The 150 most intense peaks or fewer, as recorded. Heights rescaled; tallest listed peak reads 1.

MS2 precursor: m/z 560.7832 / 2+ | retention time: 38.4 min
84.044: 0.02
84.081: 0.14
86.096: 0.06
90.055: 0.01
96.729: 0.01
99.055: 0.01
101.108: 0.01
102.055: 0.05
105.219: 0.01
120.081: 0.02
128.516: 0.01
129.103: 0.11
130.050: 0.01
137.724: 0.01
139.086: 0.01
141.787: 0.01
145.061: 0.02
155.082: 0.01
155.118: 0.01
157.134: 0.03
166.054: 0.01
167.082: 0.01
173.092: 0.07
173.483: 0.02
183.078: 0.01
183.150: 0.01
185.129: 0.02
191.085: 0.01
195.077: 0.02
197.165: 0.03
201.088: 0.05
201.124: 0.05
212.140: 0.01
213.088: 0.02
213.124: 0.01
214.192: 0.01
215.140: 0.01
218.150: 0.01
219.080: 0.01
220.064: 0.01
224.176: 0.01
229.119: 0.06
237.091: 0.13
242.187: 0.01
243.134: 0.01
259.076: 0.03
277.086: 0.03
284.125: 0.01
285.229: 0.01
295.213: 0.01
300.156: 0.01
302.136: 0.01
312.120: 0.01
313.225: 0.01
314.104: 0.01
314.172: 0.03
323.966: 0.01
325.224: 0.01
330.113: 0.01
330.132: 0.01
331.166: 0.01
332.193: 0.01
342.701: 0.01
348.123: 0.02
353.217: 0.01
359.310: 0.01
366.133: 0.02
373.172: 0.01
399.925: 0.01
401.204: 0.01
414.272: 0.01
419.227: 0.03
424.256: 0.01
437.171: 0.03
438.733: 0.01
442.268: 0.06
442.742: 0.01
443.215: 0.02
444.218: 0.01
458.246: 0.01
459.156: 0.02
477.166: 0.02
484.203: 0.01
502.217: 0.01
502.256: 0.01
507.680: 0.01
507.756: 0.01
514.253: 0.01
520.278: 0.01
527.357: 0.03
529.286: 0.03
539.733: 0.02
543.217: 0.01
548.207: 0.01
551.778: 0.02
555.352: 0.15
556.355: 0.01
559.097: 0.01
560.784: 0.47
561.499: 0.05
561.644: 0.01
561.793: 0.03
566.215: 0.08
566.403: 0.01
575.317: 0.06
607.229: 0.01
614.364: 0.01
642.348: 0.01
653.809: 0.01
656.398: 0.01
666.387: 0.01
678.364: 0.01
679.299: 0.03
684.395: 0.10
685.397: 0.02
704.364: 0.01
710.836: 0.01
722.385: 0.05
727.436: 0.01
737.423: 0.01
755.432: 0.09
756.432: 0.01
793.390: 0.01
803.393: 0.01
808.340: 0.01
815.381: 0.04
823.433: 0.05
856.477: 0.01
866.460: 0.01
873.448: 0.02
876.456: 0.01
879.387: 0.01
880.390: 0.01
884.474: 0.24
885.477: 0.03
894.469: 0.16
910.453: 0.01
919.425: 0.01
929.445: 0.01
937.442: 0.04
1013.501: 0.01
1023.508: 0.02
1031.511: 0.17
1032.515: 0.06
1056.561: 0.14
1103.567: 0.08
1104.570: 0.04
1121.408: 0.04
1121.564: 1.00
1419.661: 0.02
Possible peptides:
- KIAEIEAEM[Oxidation]A | 99%
Molecular formula: C47H81N11O18S
Theoretical neutral mass: 1119.5482 Da
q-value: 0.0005
From protein: Developmentally-regulated GTP-binding protein 1 (DRG1, Q9Y295)
Protein positions: 7-16
Protein's organism: Homo sapiens
Ions assigned: 560.784 is parent++ | 884.474 is b(8) | 1031.511 is b(9) | 555.352 is b(5) | 84.081 is Imm-K-NH3 | 237.091 is y(2) | 684.395 is b(6) | 755.432 is b(7) | 566.215 is y(5) | 173.092 is y(2)-CH4SO | 86.096 is Imm-L/I | 442.268 is b(4) | 1032.515 is b(9) isotope | 102.055 is Imm-E | 815.381 is y(8)-CH4SO | 885.477 is b(8) isotope | 437.171 is y(4) | 314.172 is internal IAE | 527.357 is a(5) | 679.299 is y(6) | 348.123 is y(3)-H2O | 84.044 is Imm-E-H2O | 477.166 is internal EAEM[Oxidation] | 551.778 is parent-H2O++ | 443.215 is internal AEIE | 366.133 is y(3) | 685.397 is b(6) isotope | 808.340 is y(7) | 313.225 is b(3) | 656.398 is a(6) | 879.387 is y(8) | 214.192 is a(2) | 1013.501 is b(9)-H2O | 866.460 is b(8)-H2O | 242.187 is b(2) | 556.355 is b(5) isotope | 302.136 is y(3)-CH4SO | 312.120 is internal EAE-H2O | 856.477 is a(8) | 502.217 is y(5)-CH4SO | 548.207 is y(5)-H2O | 285.229 is a(3) | 219.080 is y(2)-H2O | 424.256 is b(4)-H2O | 373.172 is y(4)-CH4SO | 330.132 is internal EAE | 414.272 is a(4) | 756.432 is b(7) isotope | 101.108 is a(1) | 224.176 is b(2)-H2O | 666.387 is b(6)-H2O | 737.423 is b(7)-H2O | 727.436 is a(7) | 90.055 is y(1) | 444.218 is internal AEIE isotope | 442.742 is b(8)++ | 342.701 is b(6)++ | 880.390 is y(8) isotope | 295.213 is b(3)-H2O

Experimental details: The sample material stems from Homo sapiens. Digestion protocol: none (no protease). Acquisition was done on Orbitrap Fusion.